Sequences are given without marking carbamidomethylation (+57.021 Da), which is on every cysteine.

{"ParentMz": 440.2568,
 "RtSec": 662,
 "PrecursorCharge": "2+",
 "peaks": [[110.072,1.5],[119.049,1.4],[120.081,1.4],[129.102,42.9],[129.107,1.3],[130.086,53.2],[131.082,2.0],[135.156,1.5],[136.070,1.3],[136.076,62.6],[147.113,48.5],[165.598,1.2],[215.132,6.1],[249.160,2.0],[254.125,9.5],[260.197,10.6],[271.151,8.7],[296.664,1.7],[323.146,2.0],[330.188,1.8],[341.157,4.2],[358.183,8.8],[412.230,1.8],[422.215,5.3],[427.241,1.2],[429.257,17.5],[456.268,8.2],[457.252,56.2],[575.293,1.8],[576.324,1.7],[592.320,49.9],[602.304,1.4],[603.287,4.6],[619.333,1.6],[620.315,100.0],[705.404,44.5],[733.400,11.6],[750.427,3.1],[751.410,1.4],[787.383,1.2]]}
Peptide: NRSVYIK (prob. 95%)
Calculated mass: 878.4974 Da
Precursor mass error: +1.9 ppm
Explained intensity: 91%
Protein: Lupus La protein homolog (Ssb, P32067)
Neutral mass: 878.499 Da
Peak identities: 129.10 is y1-H2O, 130.09 is y1-NH3, 136.08 is immonium Y, 147.11 is y1, 254.13 is b2-NH3, 260.20 is y2, 271.15 is b2, 330.19 is a3, 341.16 is b3-NH3, 358.18 is b3, 429.26 is a4, 457.25 is b4, 592.32 is a5, 602.30 is b5-H2O, 603.29 is b5-NH3, 620.32 is b5, 705.40 is a6, 733.40 is b6

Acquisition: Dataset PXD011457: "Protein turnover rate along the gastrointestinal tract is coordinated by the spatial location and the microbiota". Taxonomy: Mus musculus. Sample details: fraction: SAX fraction pH 11. Digestion was done with trypsin. Fragmented using HCD.